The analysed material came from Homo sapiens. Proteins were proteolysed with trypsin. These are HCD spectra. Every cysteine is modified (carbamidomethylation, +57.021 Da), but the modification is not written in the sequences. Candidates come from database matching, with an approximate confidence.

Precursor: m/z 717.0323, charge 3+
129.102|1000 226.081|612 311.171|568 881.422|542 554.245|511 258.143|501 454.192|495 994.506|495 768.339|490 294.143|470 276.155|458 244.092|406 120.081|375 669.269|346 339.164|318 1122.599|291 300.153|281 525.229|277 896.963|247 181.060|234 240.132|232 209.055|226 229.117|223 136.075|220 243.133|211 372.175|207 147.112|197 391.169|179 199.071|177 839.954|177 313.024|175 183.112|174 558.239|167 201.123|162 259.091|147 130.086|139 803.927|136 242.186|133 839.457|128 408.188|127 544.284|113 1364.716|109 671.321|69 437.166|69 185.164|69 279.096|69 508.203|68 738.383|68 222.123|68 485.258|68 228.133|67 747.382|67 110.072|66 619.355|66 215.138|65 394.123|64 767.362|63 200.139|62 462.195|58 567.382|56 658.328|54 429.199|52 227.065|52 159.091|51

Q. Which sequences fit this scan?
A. ENIDALEELKILVDYDEK
Conf.: 99%

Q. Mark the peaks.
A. 147.112 (y1), 276.155 (y2), 554.245 (y4), 669.269 (y5), 768.339 (y6), 881.422 (y7), 994.506 (y8), 1122.599 (y9), 1364.716 (y11), 747.382 (y12++), 803.927 (y13++), 839.457 (y14++), 896.963 (y15++), 244.092 (b2), 129.102 (y1-H2O), 130.086 (y1-NH3), 258.143 (y2-H2O), 738.383 (y12-H2O++), 226.081 (b2-H2O), 227.065 (b2-NH3), 339.164 (b3-H2O), 454.192 (b4-H2O), 525.229 (b5-H2O), 767.362 (b7-H2O), 200.139 (internal NI-CO), 201.123 (internal ID-CO), 215.138 (internal LE-CO), 228.133 (internal NI), 229.117 (internal ID), 242.186 (internal LK), 243.133 (internal LE), 259.091 (internal EE), 279.096 (internal DY), 300.153 (internal IDA), 372.175 (internal LEE), 394.123 (internal DYD), 429.199 (internal DALE), 485.258 (internal LEEL), 136.075 (imm Y), 839.954 (y14++ isotope)

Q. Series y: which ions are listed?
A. y1, y2, y4, y5, y6, y7, y8, y9, y11, y12, y13, y14 and y15.

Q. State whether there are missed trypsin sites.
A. 1 left uncut: after K10.